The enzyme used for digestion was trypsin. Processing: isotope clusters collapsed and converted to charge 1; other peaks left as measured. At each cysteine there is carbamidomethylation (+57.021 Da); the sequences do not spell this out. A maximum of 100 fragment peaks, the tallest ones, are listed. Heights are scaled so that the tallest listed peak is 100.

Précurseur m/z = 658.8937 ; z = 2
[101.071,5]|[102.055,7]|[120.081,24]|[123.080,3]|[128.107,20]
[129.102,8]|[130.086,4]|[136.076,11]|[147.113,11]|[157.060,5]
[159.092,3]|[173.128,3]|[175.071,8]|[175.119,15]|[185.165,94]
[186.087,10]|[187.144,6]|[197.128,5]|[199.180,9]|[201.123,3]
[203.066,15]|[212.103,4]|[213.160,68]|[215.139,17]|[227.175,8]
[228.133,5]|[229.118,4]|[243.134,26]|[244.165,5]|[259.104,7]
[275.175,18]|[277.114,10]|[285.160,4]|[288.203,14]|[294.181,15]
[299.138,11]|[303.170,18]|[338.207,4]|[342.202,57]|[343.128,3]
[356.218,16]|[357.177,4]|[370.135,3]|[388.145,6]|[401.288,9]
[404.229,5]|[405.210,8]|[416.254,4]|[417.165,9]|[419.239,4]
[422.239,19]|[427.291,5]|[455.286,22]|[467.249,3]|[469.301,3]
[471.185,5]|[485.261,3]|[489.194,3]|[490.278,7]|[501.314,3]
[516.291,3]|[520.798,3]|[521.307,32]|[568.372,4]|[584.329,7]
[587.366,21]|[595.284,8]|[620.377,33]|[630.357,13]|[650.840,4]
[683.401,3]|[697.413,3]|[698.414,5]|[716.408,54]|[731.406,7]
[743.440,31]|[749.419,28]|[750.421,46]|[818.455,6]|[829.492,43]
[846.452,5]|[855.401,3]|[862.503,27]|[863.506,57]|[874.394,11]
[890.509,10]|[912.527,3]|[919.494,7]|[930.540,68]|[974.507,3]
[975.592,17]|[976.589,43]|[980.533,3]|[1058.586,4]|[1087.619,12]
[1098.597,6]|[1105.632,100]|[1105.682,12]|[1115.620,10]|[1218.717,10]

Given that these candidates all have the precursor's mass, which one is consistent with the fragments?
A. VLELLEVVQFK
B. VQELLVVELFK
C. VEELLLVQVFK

It is A, VLELLEVVQFK. How many b and y ions match? 13 for A, 4 for B and 7 for C.

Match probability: 0.99
Fragment assignments:
y1 147.113
y2 294.181
y3 422.239
y4 521.307
y5 620.377
y6 749.419
y7 862.503
y8 975.592
b2 213.160
b3 342.202
b4 455.286
b5 568.372
b6 697.413
y1-H2O 129.102
y1-NH3 130.086
y3-H2O 404.229
y3-NH3 405.210
y6-H2O 731.406
a2 185.165
a4 427.291
internal-LEL-H2O 338.207
internal-LEL 356.218
internal-LELL 469.301
internal-ELLE 485.261
imm(Q) 101.071
imm(E) 102.055
imm(F) 120.081